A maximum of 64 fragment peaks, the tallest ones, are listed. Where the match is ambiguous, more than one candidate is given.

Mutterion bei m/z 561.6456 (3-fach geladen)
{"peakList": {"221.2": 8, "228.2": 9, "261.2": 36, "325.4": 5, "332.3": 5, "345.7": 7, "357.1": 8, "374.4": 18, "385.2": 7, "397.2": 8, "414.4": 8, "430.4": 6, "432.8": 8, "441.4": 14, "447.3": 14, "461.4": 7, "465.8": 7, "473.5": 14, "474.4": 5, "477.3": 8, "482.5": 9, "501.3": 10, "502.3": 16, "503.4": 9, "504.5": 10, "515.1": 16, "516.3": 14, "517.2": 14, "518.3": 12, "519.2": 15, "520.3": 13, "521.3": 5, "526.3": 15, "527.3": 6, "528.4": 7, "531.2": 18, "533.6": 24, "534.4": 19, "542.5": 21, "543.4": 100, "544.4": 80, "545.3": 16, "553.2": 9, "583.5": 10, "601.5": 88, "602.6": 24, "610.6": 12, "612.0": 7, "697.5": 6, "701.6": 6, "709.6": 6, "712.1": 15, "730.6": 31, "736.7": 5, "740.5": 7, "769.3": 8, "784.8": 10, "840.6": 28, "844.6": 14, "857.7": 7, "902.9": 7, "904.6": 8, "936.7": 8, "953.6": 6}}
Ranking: {"C[+57.0215]DILVPAAIEQVINK": "99%"}
Molecular formula: C74H127N19O23S; Precursor mass error: +4.6 ppm; Backbone bonds with an ion: 7 of 14; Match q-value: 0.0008; Protein: glutamate dehydrogenase [NAD(P)(+)] (692939, Q2F5R4); Taxon: Bombyx mori; Observed mass: 1681.915 Da
Annotated peaks: 601.5 -> y5 or b5, 261.2 -> y2, 730.6 -> y6, 840.6 -> b8, 374.4 -> y3, 502.3 -> b4, 712.1 -> b13^2, 473.5 -> y4, 583.5 -> y5-H2O or b5-H2O, 477.3 -> b9^2, 385.2 -> b7^2, 953.6 -> b9

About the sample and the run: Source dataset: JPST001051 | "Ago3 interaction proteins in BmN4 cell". The analysed material came from Bombyx mori. Recorded for this sample: strain: BmN4; material: cell lysate; extract: anti-Ago3 immunoprecipitate. Proteolysis: trypsin. MS2 spectra: CID, acquired on LTQ Orbitrap Velos. Expect fragment mass errors of up to 0.5 m/z.